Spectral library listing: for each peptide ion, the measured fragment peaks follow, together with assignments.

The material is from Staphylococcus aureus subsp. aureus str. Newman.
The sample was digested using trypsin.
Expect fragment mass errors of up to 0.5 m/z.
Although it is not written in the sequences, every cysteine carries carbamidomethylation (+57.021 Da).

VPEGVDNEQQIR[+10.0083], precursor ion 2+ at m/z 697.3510
mz: 227.12, int: 1; mz: 284.10, int: 2; mz: 298.21, int: 2; mz: 326.19, int: 3 (b(3)); mz: 355.28, int: 1; mz: 370.06, int: 1; mz: 383.20, int: 6 (b(4)); mz: 390.27, int: 1
mz: 412.32, int: 1; mz: 426.28, int: 5 (y(3)); mz: 441.31, int: 2; mz: 454.27, int: 5 (a(5)); mz: 481.26, int: 2; mz: 482.31, int: 5 (b(5)); mz: 497.42, int: 2; mz: 498.31, int: 5
mz: 499.35, int: 2; mz: 525.41, int: 2; mz: 553.35, int: 2; mz: 554.33, int: 6 (y(4)); mz: 581.36, int: 3; mz: 582.36, int: 2; mz: 595.42, int: 3; mz: 597.37, int: 5 (b(6))
mz: 598.42, int: 3 (b(6) isotope); mz: 638.53, int: 5; mz: 639.47, int: 5; mz: 647.91, int: 100 (y(11)(2+)); mz: 679.47, int: 18; mz: 680.41, int: 9; mz: 683.31, int: 7; mz: 688.13, int: 17 (prec-H2O(2+))
mz: 688.99, int: 5; mz: 741.32, int: 2; mz: 776.80, int: 1; mz: 780.45, int: 1; mz: 789.52, int: 1; mz: 797.46, int: 14 (y(6)); mz: 798.48, int: 4 (y(6) isotope); mz: 820.63, int: 1
mz: 834.39, int: 1; mz: 840.52, int: 2; mz: 879.53, int: 2; mz: 895.62, int: 1; mz: 911.75, int: 3; mz: 912.51, int: 26 (y(7)); mz: 913.49, int: 3 (y(7) isotope); mz: 928.06, int: 3
mz: 932.36, int: 1; mz: 938.06, int: 1; mz: 966.66, int: 1; mz: 968.59, int: 2 (b(9)); mz: 969.59, int: 1 (b(9) isotope); mz: 993.46, int: 1; mz: 997.43, int: 1; mz: 1003.47, int: 1
mz: 1011.60, int: 4 (y(8)); mz: 1068.63, int: 14 (y(9)); mz: 1069.58, int: 3 (y(9) isotope); mz: 1079.50, int: 2; mz: 1093.55, int: 1; mz: 1096.66, int: 2; mz: 1179.75, int: 1; mz: 1191.90, int: 1
mz: 1197.70, int: 9 (y(10)); mz: 1198.68, int: 2 (y(10) isotope); mz: 1209.71, int: 3 (b(11))
Reliability: confident

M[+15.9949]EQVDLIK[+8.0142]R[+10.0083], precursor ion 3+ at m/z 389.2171
mz: 157.14, int: 1; mz: 167.14, int: 2 (y(1)-H2O); mz: 177.12, int: 1; mz: 185.06, int: 10 (y(1)); mz: 259.04, int: 1; mz: 261.17, int: 2; mz: 274.00, int: 9 (y(4)(2+)); mz: 294.75, int: 2
mz: 296.03, int: 2; mz: 331.63, int: 6 (y(5)(2+)); mz: 352.92, int: 11; mz: 354.17, int: 13; mz: 367.89, int: 100; mz: 371.17, int: 8; mz: 377.22, int: 15 (a(3)); mz: 380.57, int: 12
mz: 381.33, int: 5; mz: 434.33, int: 2 (y(3)); mz: 436.13, int: 5; mz: 436.82, int: 6; mz: 444.48, int: 6; mz: 445.25, int: 7 (y(7)(2+)); mz: 445.86, int: 2; mz: 452.55, int: 2
mz: 453.38, int: 2; mz: 500.95, int: 4; mz: 508.98, int: 2; mz: 509.89, int: 5 (y(8)(2+)); mz: 511.61, int: 5; mz: 514.85, int: 3; mz: 517.22, int: 3; mz: 518.00, int: 3
mz: 540.42, int: 2; mz: 583.33, int: 1; mz: 592.34, int: 3; mz: 593.33, int: 3; mz: 602.29, int: 1; mz: 619.34, int: 2 (b(5))
Reliability: confident